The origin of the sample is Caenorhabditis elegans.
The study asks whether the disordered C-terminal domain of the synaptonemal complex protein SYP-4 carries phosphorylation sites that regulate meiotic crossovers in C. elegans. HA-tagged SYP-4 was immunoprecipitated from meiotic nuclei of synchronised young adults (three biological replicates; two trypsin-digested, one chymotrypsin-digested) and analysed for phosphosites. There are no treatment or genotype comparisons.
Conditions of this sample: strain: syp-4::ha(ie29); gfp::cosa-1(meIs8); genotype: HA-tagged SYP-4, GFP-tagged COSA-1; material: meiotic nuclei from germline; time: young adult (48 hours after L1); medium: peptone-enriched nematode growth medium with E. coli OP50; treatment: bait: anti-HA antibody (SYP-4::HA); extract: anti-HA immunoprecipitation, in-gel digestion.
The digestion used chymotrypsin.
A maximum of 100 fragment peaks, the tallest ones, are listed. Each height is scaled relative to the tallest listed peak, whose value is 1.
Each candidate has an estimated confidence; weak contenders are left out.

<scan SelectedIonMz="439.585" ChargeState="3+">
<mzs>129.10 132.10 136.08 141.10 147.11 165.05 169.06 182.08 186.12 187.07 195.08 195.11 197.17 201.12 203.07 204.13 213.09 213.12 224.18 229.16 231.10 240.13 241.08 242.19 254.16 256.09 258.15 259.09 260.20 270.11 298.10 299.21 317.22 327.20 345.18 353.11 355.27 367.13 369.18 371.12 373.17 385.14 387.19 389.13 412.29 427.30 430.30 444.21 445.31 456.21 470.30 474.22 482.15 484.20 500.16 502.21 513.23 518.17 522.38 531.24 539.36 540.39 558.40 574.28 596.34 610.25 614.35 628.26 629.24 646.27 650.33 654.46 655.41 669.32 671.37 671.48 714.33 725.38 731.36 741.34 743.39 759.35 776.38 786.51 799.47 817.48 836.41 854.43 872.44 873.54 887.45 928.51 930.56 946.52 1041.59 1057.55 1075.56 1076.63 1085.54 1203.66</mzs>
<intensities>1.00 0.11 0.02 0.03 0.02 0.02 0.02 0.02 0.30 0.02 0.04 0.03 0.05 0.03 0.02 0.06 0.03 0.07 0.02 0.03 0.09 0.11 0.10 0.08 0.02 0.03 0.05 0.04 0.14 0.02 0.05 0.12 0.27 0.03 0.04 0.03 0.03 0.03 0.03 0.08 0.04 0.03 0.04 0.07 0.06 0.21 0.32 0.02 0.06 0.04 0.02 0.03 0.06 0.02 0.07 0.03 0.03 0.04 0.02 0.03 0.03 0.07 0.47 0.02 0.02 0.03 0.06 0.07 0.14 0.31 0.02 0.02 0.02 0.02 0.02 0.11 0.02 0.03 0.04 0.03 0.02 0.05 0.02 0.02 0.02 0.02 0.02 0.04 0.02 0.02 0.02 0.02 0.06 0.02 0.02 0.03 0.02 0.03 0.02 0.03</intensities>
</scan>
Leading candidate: KEEGSDIKLGKL
P(correct): 0.99
PTMs: none
Calculated monoisotopic mass: 1315.7347 Da
Bond coverage: 10 of 11
Protein match: Protein disulfide-isomerase 2 (pdi-2, Q17770)
Order not shown by the fragments: K1-E2
Fragment matches:
132.10 y1
240.13 b2-18
242.19 y2-18
258.15 b2
260.20 y2
299.21 y3-18
317.22 y3
355.27 int IKL
369.18 b3-18
373.17 int GSDI
387.19 b3
389.13 int EGSD
412.29 y4-18
427.30 int KLGK
430.30 y4
444.21 b4
470.30 int DIKL
513.23 b5-18
531.24 b5
558.40 y5
628.26 b6-18
629.24 b6-17
646.27 b6
654.46 y6-17
671.48 y6
731.36 a7
741.34 b7-18
759.35 b7
786.51 y7
873.54 y8
887.45 b8
930.56 y9
1041.59 y10-18
1057.55 b10